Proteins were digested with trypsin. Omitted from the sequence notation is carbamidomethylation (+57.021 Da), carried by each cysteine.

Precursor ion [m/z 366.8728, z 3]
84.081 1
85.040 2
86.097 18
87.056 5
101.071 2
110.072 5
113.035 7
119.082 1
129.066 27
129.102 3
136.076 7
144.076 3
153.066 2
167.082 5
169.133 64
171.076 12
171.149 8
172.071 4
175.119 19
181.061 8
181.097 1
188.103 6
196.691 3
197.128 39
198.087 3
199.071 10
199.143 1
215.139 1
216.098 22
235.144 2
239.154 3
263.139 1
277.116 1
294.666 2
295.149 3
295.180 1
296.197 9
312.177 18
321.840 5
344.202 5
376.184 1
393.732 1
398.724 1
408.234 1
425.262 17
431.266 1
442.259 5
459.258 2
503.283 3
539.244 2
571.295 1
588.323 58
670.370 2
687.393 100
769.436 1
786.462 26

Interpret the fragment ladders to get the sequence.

The precursor m/z of 366.8728 at charge 3+ translates to a neutral mass of 1097.597 Da.

y ladder (C-terminus first), start = water + proton (19.018):
y1 175.119: +156.101 = R
y2 312.177: +137.058 = H
y3 425.262: +113.085 = L/I
y4 588.323: +163.061 = Y
y5 687.393: +99.070 = V
y6 786.462: +99.069 = V
Interval from the last y ion to the full peptide (MH+): 312.14 = an open gap

What the steps support is {312.14}VVYLHR; they leave the rest open. L stands for leucine or isoleucine, which have the same mass.

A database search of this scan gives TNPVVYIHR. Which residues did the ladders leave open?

Gap 312.14 -> TNP (312.143)
Its calculated mass is 1097.598 Da, and the precursor gives 1097.597.

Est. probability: 99%
Fragment assignments: y5 687.393, int. PV-28 169.133, y4 588.323, int. PV 197.128, y6 786.462, b2 216.098, y1 175.119, imm L/I 86.097, y2 312.177, y3 425.262, b2-17 199.071, int. PVV 296.197, int. VV-28 171.149, imm Y 136.076, a2 188.103, imm H 110.072, y5^2+ 344.202, imm N 87.056, y7^2+ 442.259, b2-18 198.087, y2-17 295.149, int. VY-28 235.144, int. PVVY 459.258, y5-17 670.370, y4^2+ 294.666, y3-17 408.234, y4-17 571.295, int. VV 199.143, y6^2+ 393.732, int. VY 263.139